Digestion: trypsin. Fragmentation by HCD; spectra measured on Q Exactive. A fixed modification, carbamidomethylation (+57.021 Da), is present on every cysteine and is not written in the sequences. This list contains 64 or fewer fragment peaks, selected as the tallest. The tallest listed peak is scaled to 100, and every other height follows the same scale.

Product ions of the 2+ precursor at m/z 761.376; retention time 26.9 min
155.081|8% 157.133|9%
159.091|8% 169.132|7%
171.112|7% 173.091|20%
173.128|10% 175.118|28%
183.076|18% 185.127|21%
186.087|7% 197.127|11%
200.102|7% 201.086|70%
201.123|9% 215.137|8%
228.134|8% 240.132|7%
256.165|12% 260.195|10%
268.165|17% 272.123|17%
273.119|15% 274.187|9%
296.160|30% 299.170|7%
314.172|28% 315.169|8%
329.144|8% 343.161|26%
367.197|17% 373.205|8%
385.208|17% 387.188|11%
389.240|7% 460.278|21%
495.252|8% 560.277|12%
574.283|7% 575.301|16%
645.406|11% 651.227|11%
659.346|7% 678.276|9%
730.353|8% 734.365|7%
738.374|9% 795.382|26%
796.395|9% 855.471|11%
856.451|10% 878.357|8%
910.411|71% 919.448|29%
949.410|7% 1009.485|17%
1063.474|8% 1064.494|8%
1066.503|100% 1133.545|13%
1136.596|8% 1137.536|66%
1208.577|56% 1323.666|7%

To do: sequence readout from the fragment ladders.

Precursor m/z = 761.376, charge = 2+, neutral mass = 1520.737 Da.

Reading from the C-terminal end, the y series starts at water plus a proton (19.018):
y2 260.195: +241.177 = maybe K + L/I; order not shown
y3 389.240: +129.045 = E
y4 460.278: +71.038 = A
y5 575.301: +115.023 = D
y6 738.374: +163.073 = Y
y7 795.382: +57.008 = G
y8 910.411: +115.029 = D
y9 1009.485: +99.074 = V
y10 1066.503: +57.018 = G
y11 1137.536: +71.033 = A
y12 1208.577: +71.041 = A
From the final y ion to the full peptide (MH+): 313.17 = an unread stretch

b ions, from the N-terminus, starting at a proton (1.007):
b2 201.086: +200.079 = maybe A + E; order not shown
b3 314.172: +113.086 = L/I
b4 385.208: +71.036 = A

Result: {200.079}LAAGVDGYDAE{241.177}, incomplete where a mass is shown. Mass does not tell L from I, so L stands for either.

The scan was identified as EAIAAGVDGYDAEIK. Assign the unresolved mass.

EA weighs 200.080, for the gap of 200.079.
IK weighs 241.179, for the gap of 241.177.
The peptide's calculated mass is 1520.736 Da.

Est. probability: 99%
Fragment annotation: {"157.133": "internal AI-CO", "173.091": "a2", "183.076": "b2-H2O", "185.127": "internal AI", "200.102": "internal AAG", "201.086": "b2", "228.134": "internal AGV", "256.165": "internal AIA", "260.195": "y2", "272.123": "internal GVD", "296.160": "b3-H2O", "299.170": "internal AAGV", "314.172": "b3", "329.144": "internal GVDG", "343.161": "internal AGVD", "367.197": "b4-H2O", "385.208": "b4", "389.240": "y3", "460.278": "y4", "495.252": "b6-H2O", "560.277": "y11-H2O++", "575.301": "y5", "738.374": "y6", "795.382": "y7", "910.411": "y8", "1009.485": "y9", "1066.503": "y10", "1137.536": "y11", "1208.577": "y12"}